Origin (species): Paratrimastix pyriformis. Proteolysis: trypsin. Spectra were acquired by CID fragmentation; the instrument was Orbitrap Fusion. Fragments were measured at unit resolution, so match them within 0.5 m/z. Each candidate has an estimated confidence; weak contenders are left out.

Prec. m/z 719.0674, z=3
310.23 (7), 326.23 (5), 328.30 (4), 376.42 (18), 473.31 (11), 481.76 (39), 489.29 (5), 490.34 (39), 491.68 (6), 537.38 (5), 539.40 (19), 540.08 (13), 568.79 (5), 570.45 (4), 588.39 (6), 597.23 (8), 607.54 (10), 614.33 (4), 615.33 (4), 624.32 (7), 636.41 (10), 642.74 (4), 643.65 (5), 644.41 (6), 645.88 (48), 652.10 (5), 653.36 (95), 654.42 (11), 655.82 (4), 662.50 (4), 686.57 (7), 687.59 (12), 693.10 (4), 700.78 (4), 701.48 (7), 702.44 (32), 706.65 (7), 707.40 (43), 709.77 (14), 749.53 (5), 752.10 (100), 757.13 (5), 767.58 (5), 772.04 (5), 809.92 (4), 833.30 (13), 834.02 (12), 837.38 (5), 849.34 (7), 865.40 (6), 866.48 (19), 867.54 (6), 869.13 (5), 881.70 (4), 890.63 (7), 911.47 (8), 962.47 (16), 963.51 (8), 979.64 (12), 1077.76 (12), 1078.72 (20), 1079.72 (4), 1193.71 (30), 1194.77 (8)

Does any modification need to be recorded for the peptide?
Yes, the following: a TMT 6/10/11-plex tag on the N-terminus, carbamidomethylation on C1 and a TMT 6/10/11-plex tag on K14.

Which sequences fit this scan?
1) [+229.1629]-C[+57.0215]AYLELVDPLVYNK[+229.1629] - 99%

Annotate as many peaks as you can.
ion	m/z
y1 +K[+229.1629]	376.42
y2 +N	490.34
y3 +Y	653.36
y6 +PLV	962.47
y6(2+)	481.76
y7 +D	1077.76
y7(2+)	539.40
y10(2+) +ELV	709.77
b3 +[+229.1629]-C[+57.0215]AY	624.32
b5 +LE	866.48
b6 +L	979.64
b7 +V	1078.72
b7(2+)	540.08
b8 +D	1193.71
b8(2+)	597.23
b10(2+) +PL	702.44
b11(2+) +V	752.10
b13(2+) +YN	890.63
y2-NH3	473.31
y3-NH3 or y9-H2O(2+)	636.41
b9(2+) or y9(2+)	645.88
y3 isotope	654.42
b5 isotope	867.54
y6 isotope	963.51
b7 isotope	1079.72
b8 isotope	1194.77